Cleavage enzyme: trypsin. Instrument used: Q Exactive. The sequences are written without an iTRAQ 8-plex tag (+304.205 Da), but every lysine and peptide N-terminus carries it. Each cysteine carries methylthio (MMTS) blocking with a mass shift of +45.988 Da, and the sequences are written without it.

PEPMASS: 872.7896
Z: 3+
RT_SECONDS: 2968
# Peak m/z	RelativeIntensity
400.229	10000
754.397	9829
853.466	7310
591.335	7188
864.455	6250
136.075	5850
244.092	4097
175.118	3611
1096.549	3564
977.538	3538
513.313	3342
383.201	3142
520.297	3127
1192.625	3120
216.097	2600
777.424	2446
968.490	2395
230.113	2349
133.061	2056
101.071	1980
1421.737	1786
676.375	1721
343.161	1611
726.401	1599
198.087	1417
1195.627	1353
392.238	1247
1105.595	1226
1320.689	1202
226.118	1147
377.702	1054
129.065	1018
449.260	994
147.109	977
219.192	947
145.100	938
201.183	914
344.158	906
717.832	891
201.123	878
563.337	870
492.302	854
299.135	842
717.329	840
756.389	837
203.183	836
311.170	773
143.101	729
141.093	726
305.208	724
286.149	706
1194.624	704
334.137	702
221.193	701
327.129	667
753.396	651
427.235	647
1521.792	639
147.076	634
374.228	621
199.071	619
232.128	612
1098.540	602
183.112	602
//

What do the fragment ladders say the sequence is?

Taking the precursor at m/z 872.7896 with its charge of 3+, we get a neutral mass of 2615.347 Da.

Start at 19.018 (water plus a proton) and follow the y series from the C-terminus:
y1 175.118: +156.100 = R
y3 400.229: +225.111 = perhaps P + Q (order unknown)
y4 513.313: +113.084 = L/I
y5 676.375: +163.062 = Y
y6 777.424: +101.049 = T
y7 864.455: +87.031 = S
y8 977.538: +113.083 = L/I
y9 1105.595: +128.057 = Q
y10 1192.625: +87.030 = S
y11 1320.689: +128.064 = Q
y12 1421.737: +101.048 = T
The whole peptide (MH+) lies 1194.62 above the last y ion, matching an unread stretch

b series, reading in from the N-terminus, initial value a proton (1.007):
b1 392.238: +391.231 = S with the terminal +304.21
b2 449.260: +57.022 = G
b3 520.297: +71.037 = A
b4 591.335: +71.038 = A
b5 754.397: +163.062 = Y
b6 853.466: +99.069 = V
b7 968.490: +115.024 = tentatively D
b8 1096.549: +128.059 = Q
b9 1195.627: +99.078 = V

Sequence with mass gaps: SGAAYV[115.024]QVTQSQLSTYL[225.111]R. L = Leu or Ile.

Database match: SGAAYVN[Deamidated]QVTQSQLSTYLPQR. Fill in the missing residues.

N[Deamidated] accounts for the 115.024 gap (calc. 115.027).
PQ accounts for the 225.111 gap (calc. 225.111).
Calculated mass 2615.350 Da; observed 2615.347 Da.

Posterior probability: 0.98
Annotated peaks: 175.118 (y1), 400.229 (y3), 513.313 (y4), 676.375 (y5), 777.424 (y6), 864.455 (y7), 977.538 (y8), 1105.595 (y9), 1192.625 (y10), 1320.689 (y11), 1421.737 (y12), 392.238 (b1), 449.260 (b2), 520.297 (b3), 591.335 (b4), 754.397 (b5), 853.466 (b6), 968.490 (b7), 1096.549 (b8), 1195.627 (b9), 286.149 (y2-NH3), 383.201 (y3-NH3), 492.302 (a3), 726.401 (a5), 129.065 (internal GA), 183.112 (internal VT-H2O), 198.087 (internal QS-H2O), 201.123 (internal VT), 216.097 (internal QS), 226.118 (internal PQ), 230.113 (internal TQ), 244.092 (internal N[Deamidated]Q), 343.161 (internal VN[Deamidated]Q), 101.071 (Q immonium), 136.075 (Y immonium)